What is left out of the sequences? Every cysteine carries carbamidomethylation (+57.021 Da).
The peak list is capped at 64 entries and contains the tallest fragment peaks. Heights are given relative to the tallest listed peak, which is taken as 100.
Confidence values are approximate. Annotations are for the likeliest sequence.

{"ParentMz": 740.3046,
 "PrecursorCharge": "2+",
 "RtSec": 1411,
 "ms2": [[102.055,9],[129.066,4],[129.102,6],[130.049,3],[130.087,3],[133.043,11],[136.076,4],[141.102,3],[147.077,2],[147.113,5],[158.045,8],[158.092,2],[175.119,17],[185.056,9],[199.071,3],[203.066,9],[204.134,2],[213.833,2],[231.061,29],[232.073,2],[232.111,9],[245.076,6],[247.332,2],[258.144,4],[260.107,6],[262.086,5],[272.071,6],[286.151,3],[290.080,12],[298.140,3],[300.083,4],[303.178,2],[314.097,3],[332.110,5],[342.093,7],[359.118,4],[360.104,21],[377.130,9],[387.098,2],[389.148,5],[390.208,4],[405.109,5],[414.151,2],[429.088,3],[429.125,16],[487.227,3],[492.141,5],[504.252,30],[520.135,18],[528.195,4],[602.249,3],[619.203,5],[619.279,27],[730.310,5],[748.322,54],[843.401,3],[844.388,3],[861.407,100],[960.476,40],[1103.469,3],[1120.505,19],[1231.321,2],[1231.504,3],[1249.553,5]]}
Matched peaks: 861.407 y7, 748.322 y6, 960.476 y8, 504.252 y4, 231.061 b2, 619.279 y5, 360.104 b3, 1120.505 y9, 520.135 b4, 175.119 y1, 290.080 int(EC), 133.043 imm. C(cam), 232.111 int(CV-CO), 102.055 imm. E, 203.066 a2, 342.093 b3-H2O, 272.071 int(EC-H2O), 260.107 int(CV), 245.076 int(DE), 332.110 a3, 730.310 y6-H2O, 1249.553 y10, 405.109 int(DEC), 492.141 a4, 619.203 b5, 262.086 int(EC-CO), 389.148 int(ECV), 390.208 y3, 359.118 int(EDN), 286.151 y2-NH3, 844.388 y7-NH3, 602.249 y5-NH3, 843.401 y7-H2O, 487.227 y4-NH3, 1103.469 y9-NH3, 158.092 y1-NH3, 303.178 y2, 387.098 int(DEC-H2O)
Candidates, best first:
1) N[Deamidated]DECVLEDNSQR (99%)
Calculated monoisotopic mass: 1478.5944 Da; Mass error: +0.2 ppm; Intensity explained: 82%; Backbone bonds with an ion: 10 of 11; Protein: Microtubule-actin cross-linking factor 1, isoforms 1/2/3/4/5 (MACF1, Q9UPN3); Neutral mass: 1478.595 Da

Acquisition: Sample organism: Homo sapiens. Sample details: clinical group: histologically normal; time: adult; material: adrenal gland; extract: basic reversed-phase peptide fractionation; method: basic reversed-phase fractionation, LTQ Orbitrap Velos; fraction: 12. The enzyme used for digestion was trypsin. Acquired with HCD fragmentation.